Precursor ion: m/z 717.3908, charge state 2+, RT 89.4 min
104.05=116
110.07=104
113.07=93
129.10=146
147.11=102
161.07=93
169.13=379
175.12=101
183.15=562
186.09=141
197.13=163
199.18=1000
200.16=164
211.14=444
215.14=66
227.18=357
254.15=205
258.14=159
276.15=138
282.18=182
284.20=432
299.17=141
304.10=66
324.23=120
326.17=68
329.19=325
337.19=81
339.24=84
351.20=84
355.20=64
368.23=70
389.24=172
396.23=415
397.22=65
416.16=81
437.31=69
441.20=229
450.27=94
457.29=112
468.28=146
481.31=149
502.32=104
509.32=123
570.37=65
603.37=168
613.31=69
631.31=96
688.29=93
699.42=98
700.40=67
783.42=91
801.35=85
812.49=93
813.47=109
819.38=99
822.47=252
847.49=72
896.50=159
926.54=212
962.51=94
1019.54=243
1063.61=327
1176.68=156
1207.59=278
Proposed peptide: ILGMGDMLTLIEK
Estimated probability: 99%
Molecular formula: C63H112N14O19S2
Theoretical neutral mass: 1432.7670 Da
Precursor mass error: +0.1 ppm
Source protein: Signal recognition particle protein (ffh, A0A0H2UQC2)
Location: 295-307
Protein's organism: Streptococcus pneumoniae
Residues whose order the peaks leave open: M7-L8
Peak identities: {"199.18": "a2", "284.20": "b3", "227.18": "b2", "1207.59": "y11", "1019.54": "y9", "389.24": "y3", "603.37": "y5", "258.14": "y2-H2O", "129.10": "y1-H2O", "276.15": "y2", "104.05": "imm. M", "502.32": "y4", "147.11": "y1", "699.42": "y6-NH3", "962.51": "y8", "847.49": "y7", "397.22": "b4-H2O"}

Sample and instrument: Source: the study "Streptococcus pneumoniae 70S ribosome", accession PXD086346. The sample was taken from Streptococcus pneumoniae TIGR4. Experimental condition: strain: TIGR4; material: purified 70S ribosome; genotype: wild type; extract: in-gel trypsin digest, three gel slices. The digesting enzyme was trypsin. The instrument used was Q Exactive HF.